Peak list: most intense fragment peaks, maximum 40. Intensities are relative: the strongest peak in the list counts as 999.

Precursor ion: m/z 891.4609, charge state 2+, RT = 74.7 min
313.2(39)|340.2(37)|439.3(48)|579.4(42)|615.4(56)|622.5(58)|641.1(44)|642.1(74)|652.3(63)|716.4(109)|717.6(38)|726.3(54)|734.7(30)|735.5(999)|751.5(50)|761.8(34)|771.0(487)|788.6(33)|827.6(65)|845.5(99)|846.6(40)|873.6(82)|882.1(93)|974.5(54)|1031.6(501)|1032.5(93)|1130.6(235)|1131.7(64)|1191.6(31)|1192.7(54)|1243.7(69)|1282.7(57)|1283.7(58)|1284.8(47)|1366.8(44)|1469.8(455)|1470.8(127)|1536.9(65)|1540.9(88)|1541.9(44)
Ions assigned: y5 at 579.4; y6 at 716.4; y7 at 845.5; y8 at 974.5; y9 at 1031.6; y10 at 1130.6; y11 at 1243.7; y11²⁺ at 622.5; y13 at 1469.8; y13²⁺ at 735.5; y14 at 1540.9; y14²⁺ at 771.0; b3 at 313.2; b6 at 652.3; b7 at 751.5; b12 at 1366.8; b14 at 1536.9; parent-H2O²⁺ at 882.1; y7 13C at 846.6; y9 13C at 1032.5; y10 13C at 1131.7; y13 13C at 1470.8; y14 13C at 1541.9
Potential peptides:
1) (cam)-ALAPEIVGEEHYAVAR, 70%

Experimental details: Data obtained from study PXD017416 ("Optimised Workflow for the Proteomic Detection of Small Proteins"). Sample from Bacillus subtilis subsp. subtilis str. 168. Enzyme: trypsin. The spectra were recorded with CID fragmentation. Fragment tolerance: 0.5 m/z.